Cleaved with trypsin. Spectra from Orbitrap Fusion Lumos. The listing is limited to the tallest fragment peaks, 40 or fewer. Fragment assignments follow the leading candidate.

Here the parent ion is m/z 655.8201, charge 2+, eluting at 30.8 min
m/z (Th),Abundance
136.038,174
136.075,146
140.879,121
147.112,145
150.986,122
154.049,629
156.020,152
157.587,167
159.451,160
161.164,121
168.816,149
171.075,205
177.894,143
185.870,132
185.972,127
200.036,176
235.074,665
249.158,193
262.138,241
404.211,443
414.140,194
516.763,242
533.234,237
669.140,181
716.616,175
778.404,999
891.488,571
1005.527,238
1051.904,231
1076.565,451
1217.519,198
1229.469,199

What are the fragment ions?
y1 = 147.112, y2 = 262.138, y4 = 404.211, y8 = 778.404, y9 = 891.488, y10 = 1005.527, y11 = 1076.565, b2 = 235.074, b5 = 533.234, b2-CH4SO = 171.075

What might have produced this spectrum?
SM[Oxidation]ANIGAFVAADK
Confidence: high, 99%

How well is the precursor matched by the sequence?
The m/z should be 655.8241 in theory, so the error is -6.1 ppm.

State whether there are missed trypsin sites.
No.